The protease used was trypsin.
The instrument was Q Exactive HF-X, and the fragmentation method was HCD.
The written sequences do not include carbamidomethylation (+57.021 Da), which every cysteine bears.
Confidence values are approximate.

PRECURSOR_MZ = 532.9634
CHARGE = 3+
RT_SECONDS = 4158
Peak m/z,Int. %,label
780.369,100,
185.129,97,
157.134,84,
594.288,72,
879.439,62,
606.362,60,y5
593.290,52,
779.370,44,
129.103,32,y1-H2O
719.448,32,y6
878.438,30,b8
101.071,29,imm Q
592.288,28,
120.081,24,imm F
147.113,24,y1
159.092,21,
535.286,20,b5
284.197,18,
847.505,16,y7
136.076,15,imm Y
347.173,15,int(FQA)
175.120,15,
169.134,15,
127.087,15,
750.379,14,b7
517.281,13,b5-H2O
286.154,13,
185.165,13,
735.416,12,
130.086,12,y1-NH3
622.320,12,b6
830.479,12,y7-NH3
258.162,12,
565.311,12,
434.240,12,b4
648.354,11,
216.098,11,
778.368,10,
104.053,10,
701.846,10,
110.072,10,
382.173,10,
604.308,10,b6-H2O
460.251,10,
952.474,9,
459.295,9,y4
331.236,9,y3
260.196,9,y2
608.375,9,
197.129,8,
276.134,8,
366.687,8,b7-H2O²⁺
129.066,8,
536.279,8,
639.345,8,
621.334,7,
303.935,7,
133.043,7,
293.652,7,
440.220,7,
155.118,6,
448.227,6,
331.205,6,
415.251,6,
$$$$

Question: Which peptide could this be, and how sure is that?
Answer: KAYATSQQIFQAIK, confident, 99%

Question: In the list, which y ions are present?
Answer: y1, y2, y3, y4, y5, y6 and y7.